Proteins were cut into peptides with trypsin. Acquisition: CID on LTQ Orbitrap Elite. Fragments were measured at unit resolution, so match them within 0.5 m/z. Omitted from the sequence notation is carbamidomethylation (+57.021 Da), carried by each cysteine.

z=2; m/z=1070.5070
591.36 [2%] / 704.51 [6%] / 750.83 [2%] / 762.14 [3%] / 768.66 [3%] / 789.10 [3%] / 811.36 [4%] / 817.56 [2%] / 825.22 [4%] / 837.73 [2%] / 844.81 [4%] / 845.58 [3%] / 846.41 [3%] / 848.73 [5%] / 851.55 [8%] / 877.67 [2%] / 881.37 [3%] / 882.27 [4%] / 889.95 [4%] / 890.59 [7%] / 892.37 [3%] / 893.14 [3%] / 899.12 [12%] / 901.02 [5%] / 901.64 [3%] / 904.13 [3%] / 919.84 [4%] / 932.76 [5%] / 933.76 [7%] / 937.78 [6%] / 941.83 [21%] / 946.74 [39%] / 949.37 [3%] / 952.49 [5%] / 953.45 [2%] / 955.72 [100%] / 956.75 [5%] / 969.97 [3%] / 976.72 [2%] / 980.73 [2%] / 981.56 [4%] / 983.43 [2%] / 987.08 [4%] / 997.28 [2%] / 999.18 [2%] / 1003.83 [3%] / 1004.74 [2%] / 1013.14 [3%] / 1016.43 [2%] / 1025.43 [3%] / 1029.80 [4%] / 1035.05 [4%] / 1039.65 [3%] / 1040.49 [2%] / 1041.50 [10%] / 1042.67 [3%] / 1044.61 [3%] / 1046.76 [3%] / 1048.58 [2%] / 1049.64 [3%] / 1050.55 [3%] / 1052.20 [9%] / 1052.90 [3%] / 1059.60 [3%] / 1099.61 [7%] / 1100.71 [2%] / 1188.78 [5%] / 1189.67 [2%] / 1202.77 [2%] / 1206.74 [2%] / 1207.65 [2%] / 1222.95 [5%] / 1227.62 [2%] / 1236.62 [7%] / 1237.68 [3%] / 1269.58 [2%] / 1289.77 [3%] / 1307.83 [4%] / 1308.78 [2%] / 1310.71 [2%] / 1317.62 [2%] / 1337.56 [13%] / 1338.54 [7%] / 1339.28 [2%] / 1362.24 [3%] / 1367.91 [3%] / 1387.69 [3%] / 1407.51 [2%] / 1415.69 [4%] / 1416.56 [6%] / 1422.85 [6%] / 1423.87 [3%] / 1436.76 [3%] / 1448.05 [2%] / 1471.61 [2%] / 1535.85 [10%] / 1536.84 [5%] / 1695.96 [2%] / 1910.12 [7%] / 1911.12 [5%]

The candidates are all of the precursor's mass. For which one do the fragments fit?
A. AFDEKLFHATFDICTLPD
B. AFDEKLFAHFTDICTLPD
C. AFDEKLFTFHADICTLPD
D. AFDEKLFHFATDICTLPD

It is C, AFDEKLFTFHADICTLPD.

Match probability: 99%
Peak annotations:
1041.50	y9
1188.78	y10
1436.76	y12
591.36	b5
704.51	b6
851.55	b7
952.49	b8
1099.61	b9
1236.62	b10
1307.83	b11
1422.85	b12
1535.85	b13
1695.96	b14
899.12	b15^2+
1910.12	b16
955.72	b16^2+
946.74	b16-H2O^2+
953.45	b8 iso1
1042.67	y9 iso1
1100.71	b9 iso1
1189.67	y10 iso1
1237.68	b10 iso1
1308.78	b11 iso1
1423.87	b12 iso1
1536.84	b13 iso1
1911.12	b16 iso1